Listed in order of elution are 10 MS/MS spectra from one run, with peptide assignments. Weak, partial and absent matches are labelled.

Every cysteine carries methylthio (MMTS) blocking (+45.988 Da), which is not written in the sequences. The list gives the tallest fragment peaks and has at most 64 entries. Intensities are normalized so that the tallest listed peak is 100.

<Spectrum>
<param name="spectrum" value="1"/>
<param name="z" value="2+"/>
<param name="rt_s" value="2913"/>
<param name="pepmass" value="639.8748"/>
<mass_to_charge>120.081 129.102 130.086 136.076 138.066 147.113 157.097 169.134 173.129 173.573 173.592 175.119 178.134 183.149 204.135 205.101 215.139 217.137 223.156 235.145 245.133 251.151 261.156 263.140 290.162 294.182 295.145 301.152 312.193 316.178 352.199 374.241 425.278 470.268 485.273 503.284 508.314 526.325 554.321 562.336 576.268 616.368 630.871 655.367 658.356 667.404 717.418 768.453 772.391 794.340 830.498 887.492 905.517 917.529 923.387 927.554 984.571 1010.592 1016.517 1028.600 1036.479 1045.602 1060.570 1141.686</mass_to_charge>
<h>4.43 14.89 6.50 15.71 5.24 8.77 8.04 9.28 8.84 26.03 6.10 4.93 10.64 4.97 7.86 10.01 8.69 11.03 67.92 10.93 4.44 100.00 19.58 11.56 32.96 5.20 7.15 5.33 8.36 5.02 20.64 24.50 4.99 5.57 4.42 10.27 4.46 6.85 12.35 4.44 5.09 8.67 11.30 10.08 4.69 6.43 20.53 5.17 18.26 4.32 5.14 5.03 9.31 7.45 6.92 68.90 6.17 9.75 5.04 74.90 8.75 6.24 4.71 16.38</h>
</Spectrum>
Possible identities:
#1 HLTPITLELGGK, 0.99
Formula: C58H99N15O17 | Error: +0.6 ppm | Observed mass: 1277.735 Da
Matched peaks: 251.15 is b2 | 1028.60 is y10 | 927.55 is y9 | 223.16 is a2 | 374.24 is y4 | 352.20 is b3 | 717.42 is y7 | 261.16 is y3 | 1141.69 is y11 | 129.10 is y1-H2O | 554.32 is PITLE internal | 630.87 is prec-H2O 2+ | 503.28 is y5 | 1010.59 is y10-H2O | 905.52 is b8 | 147.11 is y1 | 215.14 is LT internal | 616.37 is y6 | 312.19 is LTP internal | 204.14 is y2 | 130.09 is y1-NH3 | 667.40 is PITLEL internal | 294.18 is LTP-H2O internal | 830.50 is y8 | 425.28 is LTPI internal | 562.34 is b5 | 485.27 is y5-H2O

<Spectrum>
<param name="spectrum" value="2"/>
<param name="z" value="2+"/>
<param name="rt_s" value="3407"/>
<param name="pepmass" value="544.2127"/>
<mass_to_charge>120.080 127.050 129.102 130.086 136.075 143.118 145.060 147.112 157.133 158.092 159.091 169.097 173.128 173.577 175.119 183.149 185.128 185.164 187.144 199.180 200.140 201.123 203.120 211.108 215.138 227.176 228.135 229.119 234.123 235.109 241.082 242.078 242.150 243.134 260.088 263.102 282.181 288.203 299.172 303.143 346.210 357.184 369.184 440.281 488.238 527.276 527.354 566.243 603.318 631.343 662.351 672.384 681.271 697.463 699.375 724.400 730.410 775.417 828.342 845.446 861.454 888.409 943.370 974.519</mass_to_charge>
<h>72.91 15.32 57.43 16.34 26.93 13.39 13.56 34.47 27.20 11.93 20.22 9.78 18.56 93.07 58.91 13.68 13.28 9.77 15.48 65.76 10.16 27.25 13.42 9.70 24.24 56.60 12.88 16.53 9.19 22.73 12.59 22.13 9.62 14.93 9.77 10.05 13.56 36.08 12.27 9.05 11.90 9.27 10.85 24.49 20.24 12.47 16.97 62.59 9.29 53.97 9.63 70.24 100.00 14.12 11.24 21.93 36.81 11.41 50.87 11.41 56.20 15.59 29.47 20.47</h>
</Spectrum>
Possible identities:
#1 GSDFDCELR, 0.99
Formula: C43H66N12O17S2 | Error: -0.2 ppm | Organism: Mus musculus | Observed mass: 1086.411 Da
Matched peaks: 681.27 is y5 | 120.08 is imm(F) | 566.24 is y4 | 175.12 is y1 | 828.34 is y6 | 288.20 is y2 | 943.37 is y7 | 242.08 is b3-H2O | 127.05 is b2-H2O | 145.06 is b2 | 158.09 is y1-NH3 | 260.09 is b3

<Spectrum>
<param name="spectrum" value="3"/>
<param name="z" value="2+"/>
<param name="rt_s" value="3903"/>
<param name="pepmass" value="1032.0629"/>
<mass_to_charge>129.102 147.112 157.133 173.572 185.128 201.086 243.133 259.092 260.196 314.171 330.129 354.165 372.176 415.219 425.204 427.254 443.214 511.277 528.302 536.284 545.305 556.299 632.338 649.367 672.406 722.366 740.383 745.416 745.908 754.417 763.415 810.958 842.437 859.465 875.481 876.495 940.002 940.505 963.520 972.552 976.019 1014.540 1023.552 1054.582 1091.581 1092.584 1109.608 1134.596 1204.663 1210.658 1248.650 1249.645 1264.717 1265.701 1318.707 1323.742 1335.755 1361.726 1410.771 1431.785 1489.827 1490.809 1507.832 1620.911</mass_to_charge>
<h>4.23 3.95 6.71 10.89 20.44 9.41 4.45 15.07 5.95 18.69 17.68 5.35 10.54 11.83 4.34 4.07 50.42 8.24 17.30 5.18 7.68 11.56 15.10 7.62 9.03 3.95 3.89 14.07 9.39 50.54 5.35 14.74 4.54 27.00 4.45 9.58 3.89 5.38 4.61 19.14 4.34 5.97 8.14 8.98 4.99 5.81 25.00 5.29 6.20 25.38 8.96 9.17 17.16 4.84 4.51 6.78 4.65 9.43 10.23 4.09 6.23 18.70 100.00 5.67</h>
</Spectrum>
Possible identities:
#1 LAEELPSLTHLNLSGNNLK, 0.99
Formula: C90H151N25O30 | Error: +2.6 ppm | Organism: Mus musculus | Observed mass: 2062.111 Da
Matched peaks: 1507.83 is y14 | 754.42 is y14 2+ | 443.21 is b4 | 859.47 is y8 | 1210.66 is y11 | 1109.61 is y10 | 185.13 is b2 | 972.55 is y9 | 1490.81 is y14-NH3 | 314.17 is b3 | 330.13 is AEE internal | 528.30 is a5 | 632.34 is y6 | 259.09 is EE internal | 810.96 is y15 2+ | 745.42 is y7 | 415.22 is a4 | 556.30 is b5 | 372.18 is EEL internal | 1410.77 is y13 | 201.09 is AE internal | 745.91 is y14-NH3 2+ | 1023.55 is prec-NH3 2+ | 545.31 is y5 | 649.37 is PSLTHL internal | 1323.74 is y12 | 157.13 is a2 | 1489.83 is y14-H2O | 1204.66 is b11 | 260.20 is y2 | 1092.58 is y10-NH3 | 1620.91 is y15 | 940.51 is y17 2+ isotope | 354.17 is EEL-H2O internal | 536.28 is PSLTH internal | 1091.58 is b10 | 842.44 is y8-NH3 | 1318.71 is b12 | 875.48 is y16 2+ | 243.13 is EL internal | 425.20 is b4-H2O | 129.10 is y1-H2O | 1431.79 is b13 | 147.11 is y1 | 740.38 is b7 | 940.00 is y17 2+

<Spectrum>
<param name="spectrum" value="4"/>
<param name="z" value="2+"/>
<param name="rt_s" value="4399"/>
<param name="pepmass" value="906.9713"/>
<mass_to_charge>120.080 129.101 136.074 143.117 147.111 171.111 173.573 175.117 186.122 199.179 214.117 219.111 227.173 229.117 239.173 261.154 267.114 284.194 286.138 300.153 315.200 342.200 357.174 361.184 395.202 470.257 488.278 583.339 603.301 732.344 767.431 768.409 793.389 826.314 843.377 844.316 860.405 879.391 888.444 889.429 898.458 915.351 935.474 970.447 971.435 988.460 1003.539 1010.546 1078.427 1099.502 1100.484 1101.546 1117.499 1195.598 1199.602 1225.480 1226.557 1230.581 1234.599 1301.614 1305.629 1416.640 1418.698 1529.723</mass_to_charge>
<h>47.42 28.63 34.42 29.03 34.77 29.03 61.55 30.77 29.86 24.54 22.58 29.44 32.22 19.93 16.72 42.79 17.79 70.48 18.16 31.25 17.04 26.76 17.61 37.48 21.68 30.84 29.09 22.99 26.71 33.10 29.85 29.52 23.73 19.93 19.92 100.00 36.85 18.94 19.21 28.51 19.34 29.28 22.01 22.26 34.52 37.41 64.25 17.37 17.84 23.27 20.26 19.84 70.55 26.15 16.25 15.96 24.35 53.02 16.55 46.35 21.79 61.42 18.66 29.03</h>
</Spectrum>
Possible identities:
#1 VSHALAEGLGVIACIGEK, 0.90
Formula: C78H133N21O24S2 | Error: +0.4 ppm | Organism: Mus musculus | Observed mass: 1811.928 Da
Matched peaks: 147.11 is y1 | 129.10 is y1-H2O | 935.47 is y9 | 1305.63 is y13 | 395.20 is b4 | 898.46 is prec-NH3 2+ | 1418.70 is y14 | 1234.60 is y12

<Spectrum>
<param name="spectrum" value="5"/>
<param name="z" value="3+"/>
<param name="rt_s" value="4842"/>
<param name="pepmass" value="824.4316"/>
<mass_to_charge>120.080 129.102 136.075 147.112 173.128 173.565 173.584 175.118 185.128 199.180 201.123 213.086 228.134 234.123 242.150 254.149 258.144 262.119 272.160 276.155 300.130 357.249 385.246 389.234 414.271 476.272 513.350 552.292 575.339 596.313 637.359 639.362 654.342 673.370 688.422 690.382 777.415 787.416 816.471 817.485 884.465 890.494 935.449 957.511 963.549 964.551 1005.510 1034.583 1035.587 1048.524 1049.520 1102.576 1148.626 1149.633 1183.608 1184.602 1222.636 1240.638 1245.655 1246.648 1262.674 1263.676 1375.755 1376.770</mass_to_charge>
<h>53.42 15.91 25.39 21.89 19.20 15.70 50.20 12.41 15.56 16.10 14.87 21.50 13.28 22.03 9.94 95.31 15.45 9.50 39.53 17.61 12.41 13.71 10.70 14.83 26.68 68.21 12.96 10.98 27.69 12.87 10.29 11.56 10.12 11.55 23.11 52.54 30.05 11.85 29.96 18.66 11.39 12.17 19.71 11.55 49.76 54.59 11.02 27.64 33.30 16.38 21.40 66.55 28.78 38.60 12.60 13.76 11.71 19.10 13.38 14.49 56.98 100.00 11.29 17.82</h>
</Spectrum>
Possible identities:
#1 LAADPSVVNLGQGFPDISPPSYVK, 0.90
Formula: C113H175N27O35 | Error: -0.6 ppm | Organism: Mus musculus | Observed mass: 2470.273 Da
Matched peaks: 1102.58 is y10 | 120.08 is imm(F) | 690.38 is y6 | 777.42 is y7 | 136.08 is imm(Y) | 147.11 is y1 | 129.10 is y1-H2O | 185.13 is b2 | 890.49 is y8 | 1222.64 is b13 | 1005.51 is y9 | 654.34 is b7
Apparently also in the isolation window: ASLINNAFQLVSIEK, charge 2, m/z 823.96; its peaks: 272.16 is b3 | 276.16 is y2 | 385.25 is b4 | 476.27 is y4 | 575.34 is y5 | 688.42 is y6 | 963.55 is y8 | 1034.58 is y9 | 1148.63 is y10 | 1262.67 is y11 | 1375.76 is y12

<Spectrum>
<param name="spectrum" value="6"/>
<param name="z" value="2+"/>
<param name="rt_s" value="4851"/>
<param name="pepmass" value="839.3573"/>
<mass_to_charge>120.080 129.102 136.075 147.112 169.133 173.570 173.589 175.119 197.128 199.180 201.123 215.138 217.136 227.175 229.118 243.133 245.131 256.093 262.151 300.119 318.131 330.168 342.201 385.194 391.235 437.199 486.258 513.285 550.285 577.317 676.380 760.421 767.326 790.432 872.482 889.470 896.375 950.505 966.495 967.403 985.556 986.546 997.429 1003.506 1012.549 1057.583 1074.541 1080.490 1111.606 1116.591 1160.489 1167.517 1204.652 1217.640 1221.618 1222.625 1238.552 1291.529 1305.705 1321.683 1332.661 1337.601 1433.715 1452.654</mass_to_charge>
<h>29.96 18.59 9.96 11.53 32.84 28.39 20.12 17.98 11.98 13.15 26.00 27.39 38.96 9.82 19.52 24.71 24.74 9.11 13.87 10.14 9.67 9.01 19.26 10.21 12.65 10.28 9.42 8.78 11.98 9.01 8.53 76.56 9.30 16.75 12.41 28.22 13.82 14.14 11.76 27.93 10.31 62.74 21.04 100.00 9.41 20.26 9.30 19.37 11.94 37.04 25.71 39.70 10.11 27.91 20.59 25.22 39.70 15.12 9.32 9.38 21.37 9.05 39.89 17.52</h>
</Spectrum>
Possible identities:
#1 GTDIMYTGTLDCWR, 0.90
Formula: C71H108N18O23S3 | Error: +0.2 ppm | Organism: Mus musculus | Observed mass: 1676.700 Da
Matched peaks: 1160.49 is y9 | 997.43 is y8 | 175.12 is y1 | 1291.53 is y10 | 896.38 is y7 | 136.08 is imm(Y) | 256.09 is b3-H2O
Apparently also in the isolation window: ILDVASLEALNECSR, charge 2, m/z 839.92; its peaks: 227.18 is b2 | 262.15 is y2 | 342.20 is b3 | 967.40 is y8 | 1080.49 is y9 | 1167.52 is y10 | 1238.55 is y11 | 1452.65 is y13

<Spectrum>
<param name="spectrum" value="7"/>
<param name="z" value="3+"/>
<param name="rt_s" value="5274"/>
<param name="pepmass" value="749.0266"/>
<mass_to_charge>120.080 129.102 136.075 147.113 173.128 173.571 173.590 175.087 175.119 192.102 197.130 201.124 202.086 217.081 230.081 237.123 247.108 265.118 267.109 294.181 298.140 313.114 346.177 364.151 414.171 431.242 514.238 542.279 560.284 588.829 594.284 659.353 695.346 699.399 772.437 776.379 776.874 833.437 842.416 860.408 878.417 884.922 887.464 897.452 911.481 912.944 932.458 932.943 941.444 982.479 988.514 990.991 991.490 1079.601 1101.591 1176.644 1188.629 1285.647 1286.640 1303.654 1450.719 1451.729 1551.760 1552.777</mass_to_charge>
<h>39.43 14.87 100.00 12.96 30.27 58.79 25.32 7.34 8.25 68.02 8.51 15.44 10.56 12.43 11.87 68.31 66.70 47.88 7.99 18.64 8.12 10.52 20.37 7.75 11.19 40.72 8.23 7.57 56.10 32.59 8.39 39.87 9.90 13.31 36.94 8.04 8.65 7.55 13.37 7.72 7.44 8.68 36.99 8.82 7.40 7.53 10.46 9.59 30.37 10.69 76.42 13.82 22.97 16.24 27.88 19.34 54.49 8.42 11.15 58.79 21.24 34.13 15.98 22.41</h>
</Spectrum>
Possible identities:
#1 YTVGGSETFDSLTDLVEHFK, 0.99
Formula: C101H149N23O35 | Error: -0.3 ppm | Organism: Mus musculus | Observed mass: 2244.058 Da
Matched peaks: 136.08 is imm(Y) | 988.51 is y8 | 237.12 is a2 | 247.11 is b2-H2O | 1303.65 is y11 | 560.28 is y4 | 1188.63 is y10 | 265.12 is b2 | 431.24 is y3 | 659.35 is y5 | 120.08 is imm(F) | 887.46 is y7 | 772.44 is y6 | 1451.73 is y12 isotope | 941.44 is y17 2+ | 173.13 is TV-CO internal | 1101.59 is y9 | 991.49 is y18 2+ isotope | 1450.72 is y12 | 346.18 is b3-H2O | 294.18 is y2 | 1551.76 is y13 | 201.12 is TV internal | 129.10 is y1-H2O | 990.99 is y18 2+ | 147.11 is y1 | 217.08 is SE internal | 1286.64 is y11-NH3 | 982.48 is y18-NH3 2+ | 932.46 is y17-H2O 2+ | 932.94 is y17-NH3 2+ | 1285.65 is y11-H2O | 776.38 is y13 2+ | 267.11 is EH internal | 364.15 is TFD internal | 542.28 is y4-H2O | 912.94 is y16 2+

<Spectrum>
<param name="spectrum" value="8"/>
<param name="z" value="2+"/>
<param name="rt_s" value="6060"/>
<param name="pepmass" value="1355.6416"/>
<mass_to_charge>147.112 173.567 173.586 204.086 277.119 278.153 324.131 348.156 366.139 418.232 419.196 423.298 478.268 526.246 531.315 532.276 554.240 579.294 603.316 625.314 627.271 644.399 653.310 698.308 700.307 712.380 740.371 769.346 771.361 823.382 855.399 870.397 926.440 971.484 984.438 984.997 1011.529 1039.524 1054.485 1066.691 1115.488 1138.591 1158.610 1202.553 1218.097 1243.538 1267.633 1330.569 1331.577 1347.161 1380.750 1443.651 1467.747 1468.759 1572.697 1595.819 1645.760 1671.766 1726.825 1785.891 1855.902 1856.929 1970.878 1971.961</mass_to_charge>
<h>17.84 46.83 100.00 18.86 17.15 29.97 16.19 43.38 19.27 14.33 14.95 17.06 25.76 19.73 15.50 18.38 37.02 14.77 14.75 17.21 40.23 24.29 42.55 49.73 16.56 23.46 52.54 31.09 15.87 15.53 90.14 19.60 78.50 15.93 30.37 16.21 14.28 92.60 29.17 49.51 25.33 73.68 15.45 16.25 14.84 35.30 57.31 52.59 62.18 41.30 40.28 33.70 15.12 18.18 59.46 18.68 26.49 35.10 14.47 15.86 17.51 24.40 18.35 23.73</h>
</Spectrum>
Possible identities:
#1 FEALAAHDALVELSGAMNTAACSLMK, 0.99
Formula: C115H188N30O37S4 | Error: +1.9 ppm | Organism: Mus musculus | Observed mass: 2709.269 Da
Matched peaks: 1039.52 is b10 | 855.40 is b8 | 926.44 is b9 | 1138.59 is b11 | 1331.58 is y13 isotope | 1572.70 is y15 | 1267.63 is b12 | 1330.57 is y13 | 740.37 is b7 | 698.31 is y6 | 348.16 is b3 | 627.27 is y5 | 1243.54 is y12 | 1671.77 is y16 | 1443.65 is y14 | 769.35 is y7 | 984.44 is y9 | 278.15 is y2 | 1054.49 is y20 2+ | 478.27 is y4 | 1115.49 is y10 | 712.38 is a7 | 870.40 is y8 | 1595.82 is b16 | 532.28 is b5 | 1970.88 is y19 | 1468.76 is b14 isotope | 147.11 is y1 | 1855.90 is y18 | 277.12 is b2 | 324.13 is AHD internal | 971.48 is b19 2+ | 1467.75 is b14 | 603.32 is b6 | 1726.83 is b17 | 1011.53 is a10
Apparently also in the isolation window: AVMDHVSDSFLETNVPLLVLIEAAK, charge 2, m/z 1356.22; its peaks: 418.23 is y4 | 531.32 is y5 | 554.24 is b5 | 644.40 is y6 | 653.31 is b6 | 1066.69 is y10 | 1202.55 is b11 | 1645.76 is b15

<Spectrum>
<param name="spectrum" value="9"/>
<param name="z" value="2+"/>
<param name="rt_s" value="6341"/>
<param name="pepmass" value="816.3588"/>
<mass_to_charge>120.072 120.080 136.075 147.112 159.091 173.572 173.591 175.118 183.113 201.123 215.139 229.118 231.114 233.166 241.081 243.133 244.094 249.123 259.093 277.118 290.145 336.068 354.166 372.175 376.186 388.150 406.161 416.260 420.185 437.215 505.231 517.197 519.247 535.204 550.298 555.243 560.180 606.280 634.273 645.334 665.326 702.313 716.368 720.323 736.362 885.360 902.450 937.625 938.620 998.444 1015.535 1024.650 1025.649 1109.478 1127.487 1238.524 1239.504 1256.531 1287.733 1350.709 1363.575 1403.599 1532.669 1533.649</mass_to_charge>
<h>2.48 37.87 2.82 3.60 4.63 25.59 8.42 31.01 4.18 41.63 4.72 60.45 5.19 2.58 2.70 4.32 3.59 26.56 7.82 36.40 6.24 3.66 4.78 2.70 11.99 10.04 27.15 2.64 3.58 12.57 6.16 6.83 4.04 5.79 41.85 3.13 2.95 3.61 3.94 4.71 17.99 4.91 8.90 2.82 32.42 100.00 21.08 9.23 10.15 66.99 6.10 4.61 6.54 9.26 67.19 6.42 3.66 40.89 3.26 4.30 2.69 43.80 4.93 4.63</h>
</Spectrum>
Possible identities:
#1 VEFEELCADLFDR, 0.99
Formula: C71H106N16O24S2 | Error: +1.4 ppm | Organism: Mus musculus | Observed mass: 1630.703 Da
Matched peaks: 885.36 is y7 | 1127.49 is y9 | 998.44 is y8 | 229.12 is b2 | 1403.60 is y11 | 550.30 is y4 | 201.12 is a2 | 1256.53 is y10 | 120.08 is imm(F) | 277.12 is EF internal | 736.36 is y6 | 175.12 is y1 | 406.16 is EFE internal | 249.12 is EF-CO internal | 665.33 is y5 | 437.22 is y3 | 376.19 is b3 | 388.15 is EFE-H2O internal | 1109.48 is y9-H2O | 259.09 is EE internal | 1238.52 is y10-H2O | 290.15 is y2 | 505.23 is b4 | 535.20 is EFEE internal | 354.17 is EEL-H2O internal | 215.14 is EL-CO internal | 243.13 is EL internal | 519.25 is FEEL internal | 634.27 is b5 | 336.07 is CAD internal | 1239.50 is y10-NH3 | 606.28 is a5 | 420.19 is y3-NH3 | 555.24 is y9-H2O 2+ | 241.08 is EE-H2O internal | 372.18 is EEL internal

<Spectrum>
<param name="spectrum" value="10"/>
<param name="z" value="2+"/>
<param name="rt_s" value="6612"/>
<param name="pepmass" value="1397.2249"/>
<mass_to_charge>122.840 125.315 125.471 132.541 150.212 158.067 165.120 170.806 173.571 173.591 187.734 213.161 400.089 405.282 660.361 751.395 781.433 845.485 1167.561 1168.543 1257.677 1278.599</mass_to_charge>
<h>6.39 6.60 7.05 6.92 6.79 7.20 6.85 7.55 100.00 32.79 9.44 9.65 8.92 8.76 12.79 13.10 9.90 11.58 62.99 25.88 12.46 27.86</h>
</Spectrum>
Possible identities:
#1 TISSSLAVVDLIDAIQPGCINYDLVK, 0.60
#2 another sequence or form, 0.40
Observed mass: 2792.435 Da
Matched peaks: 1167.56 is y10 | 1278.60 is y11-NH3 | 751.40 is y6 | 660.36 is b7

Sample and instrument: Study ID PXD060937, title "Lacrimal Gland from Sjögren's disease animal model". The origin of the sample is Mus musculus. Lacrimal glands lysed in 8 M urea buffer, sonicated; 200 µg protein digested with trypsin/Lys-C on S-Trap; nanoLC (C18, 120 min gradient) on Orbitrap Fusion, DDA top-20 HCD, label-free quantitation. Sample conditions: material: lacrimal gland; strain: NOR/LtJ (NOD-derived); health: Sjögren's disease model (dry eye); time: 38 weeks of age; extract: urea lysate, S-Trap tryptic digest. The protease used was trypsin. The fragmentation method was HCD, and the measurements were made on Orbitrap Fusion ETD.